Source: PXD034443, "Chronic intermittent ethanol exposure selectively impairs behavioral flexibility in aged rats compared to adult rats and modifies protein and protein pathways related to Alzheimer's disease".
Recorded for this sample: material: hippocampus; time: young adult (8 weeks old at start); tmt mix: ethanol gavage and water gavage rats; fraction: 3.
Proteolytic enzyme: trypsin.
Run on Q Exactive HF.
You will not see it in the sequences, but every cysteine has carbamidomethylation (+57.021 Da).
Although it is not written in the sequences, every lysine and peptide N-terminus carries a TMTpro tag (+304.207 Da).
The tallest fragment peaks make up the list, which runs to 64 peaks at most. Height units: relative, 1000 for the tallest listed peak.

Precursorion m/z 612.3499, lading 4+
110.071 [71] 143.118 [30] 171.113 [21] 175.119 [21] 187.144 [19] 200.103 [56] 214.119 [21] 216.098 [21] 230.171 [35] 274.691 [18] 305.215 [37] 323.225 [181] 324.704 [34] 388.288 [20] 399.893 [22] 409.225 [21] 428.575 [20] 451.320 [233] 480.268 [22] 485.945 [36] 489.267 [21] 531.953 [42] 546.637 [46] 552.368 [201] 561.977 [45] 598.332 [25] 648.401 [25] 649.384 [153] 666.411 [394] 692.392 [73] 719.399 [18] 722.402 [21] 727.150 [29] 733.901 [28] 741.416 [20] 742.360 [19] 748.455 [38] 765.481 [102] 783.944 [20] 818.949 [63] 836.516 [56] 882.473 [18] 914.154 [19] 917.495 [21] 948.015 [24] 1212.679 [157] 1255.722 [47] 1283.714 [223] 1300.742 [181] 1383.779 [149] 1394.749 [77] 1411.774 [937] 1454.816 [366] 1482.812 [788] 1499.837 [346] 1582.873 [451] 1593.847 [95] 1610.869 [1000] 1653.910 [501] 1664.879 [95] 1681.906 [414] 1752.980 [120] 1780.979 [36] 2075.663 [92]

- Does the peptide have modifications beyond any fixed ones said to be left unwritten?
  None.

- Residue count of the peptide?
  A total of 18 residues.

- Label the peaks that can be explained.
  451.320: y(1) +K | 552.368: y(2) +T | 666.411: y(3) +N | 765.481: y(4) +V | 836.516: y(5) +A | 1212.679: b(9) | 1283.714: b(10) +A | 428.575: b(10)^3+ | 1411.774: b(11) +Q | 1482.812: b(12) +A | 1610.869: b(13) +Q | 1681.906: b(14) +A | 1780.979: b(15) +V | 948.015: b(16)^2+ +N | 648.401: y(3)-H2O | 649.384: y(3)-NH3 | 324.704: y(3)-H2O^2+ | 748.455: y(4)-NH3 | 598.332: b(9)-NH3^2+ | 1394.749: b(11)-NH3 | 1593.847: b(13)-NH3 | 1664.879: b(14)-NH3 | 882.473: b(15)-NH3^2+ | 1255.722: a(10) | 1383.779: a(11) | 1454.816: a(12) | 1582.873: a(13) | 1653.910: a(14) | 1752.980: a(15) | 143.118: int. AV-CO | 171.113: int. AV | 200.103: int. AQ | 214.119: int. VN | 216.098: int. NT | 305.215: whole tag

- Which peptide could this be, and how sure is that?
  * RRPGGPTGEAQAQAVNTK | almost certain

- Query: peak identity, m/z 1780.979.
  Ion b(15) is the peak at m/z 1780.979: the first 15 residues (RRPGGPTGEAQAQAV), charge 1+.

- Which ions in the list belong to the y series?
  y1, y2, y3, y4 and y5.

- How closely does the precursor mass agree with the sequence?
  Since the calculated m/z is 612.3497, the error works out to +0.3 ppm.

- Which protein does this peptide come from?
  LLGL scribble cell polarity complex component 2 (Llgl2, A0A8I5Y153), residues 718 to 735 (other genes whose proteins hold it: 1).